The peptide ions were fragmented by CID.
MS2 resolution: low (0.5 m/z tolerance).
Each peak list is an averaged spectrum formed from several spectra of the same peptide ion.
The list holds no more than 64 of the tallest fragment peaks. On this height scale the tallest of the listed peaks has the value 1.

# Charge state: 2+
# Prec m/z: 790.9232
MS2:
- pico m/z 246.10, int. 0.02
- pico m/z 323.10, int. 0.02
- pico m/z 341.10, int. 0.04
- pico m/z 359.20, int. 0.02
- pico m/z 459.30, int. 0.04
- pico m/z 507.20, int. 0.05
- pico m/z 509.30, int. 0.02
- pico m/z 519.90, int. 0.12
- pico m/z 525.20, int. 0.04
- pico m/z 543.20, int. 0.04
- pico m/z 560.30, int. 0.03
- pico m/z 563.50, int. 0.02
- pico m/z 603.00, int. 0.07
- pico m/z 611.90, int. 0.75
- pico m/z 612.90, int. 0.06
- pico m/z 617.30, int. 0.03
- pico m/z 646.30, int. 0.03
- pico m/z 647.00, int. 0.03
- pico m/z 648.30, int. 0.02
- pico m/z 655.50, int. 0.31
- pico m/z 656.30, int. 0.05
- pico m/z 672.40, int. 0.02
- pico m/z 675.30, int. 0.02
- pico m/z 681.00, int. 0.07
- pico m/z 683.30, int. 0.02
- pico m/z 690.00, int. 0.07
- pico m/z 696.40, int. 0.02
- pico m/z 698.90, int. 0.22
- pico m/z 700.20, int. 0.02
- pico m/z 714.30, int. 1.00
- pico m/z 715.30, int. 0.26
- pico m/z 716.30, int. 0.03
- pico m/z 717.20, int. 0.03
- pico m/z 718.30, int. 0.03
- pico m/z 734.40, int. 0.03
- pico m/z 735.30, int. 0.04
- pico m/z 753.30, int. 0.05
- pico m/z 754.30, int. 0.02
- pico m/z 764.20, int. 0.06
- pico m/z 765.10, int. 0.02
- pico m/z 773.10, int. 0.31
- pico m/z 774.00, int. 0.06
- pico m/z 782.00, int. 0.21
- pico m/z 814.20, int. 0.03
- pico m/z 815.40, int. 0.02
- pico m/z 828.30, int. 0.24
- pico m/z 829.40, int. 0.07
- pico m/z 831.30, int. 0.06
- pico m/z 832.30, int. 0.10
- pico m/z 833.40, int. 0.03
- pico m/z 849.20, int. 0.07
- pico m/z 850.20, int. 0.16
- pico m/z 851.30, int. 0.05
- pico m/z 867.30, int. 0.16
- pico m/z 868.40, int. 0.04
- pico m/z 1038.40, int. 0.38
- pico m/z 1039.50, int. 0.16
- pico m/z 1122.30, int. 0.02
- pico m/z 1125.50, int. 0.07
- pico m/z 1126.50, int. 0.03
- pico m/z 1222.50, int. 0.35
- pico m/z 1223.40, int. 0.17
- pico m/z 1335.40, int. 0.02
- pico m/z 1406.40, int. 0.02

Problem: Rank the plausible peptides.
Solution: LASSPSPLNPGTNVAR (0.99)

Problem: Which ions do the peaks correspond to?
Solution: 714.30 [y7], 611.90 [y12 2+], 1038.40 [y10], 1222.50 [y12], 655.50 [y13 2+], 715.30 [y7 isotope], 828.30 [y8], 698.90 [y14 2+], 782.00 [parent-H2O 2+], 1223.40 [y12 isotope], 1039.50 [y10 isotope], 867.30 [b9], 850.20 [b9-NH3], 519.90 [y10 2+], 829.40 [y8 isotope], 1125.50 [y11], 753.30 [b8], 851.30 [b9-NH3 isotope], 868.40 [b9 isotope], 525.20 [b6-H2O], 341.10 [b4-H2O], 735.30 [b8-H2O], 734.40 [y15 2+], 617.30 [y6], 1126.50 [y11 isotope], 560.30 [y5], 359.20 [b4], 754.30 [b8 isotope], 246.10 [y2]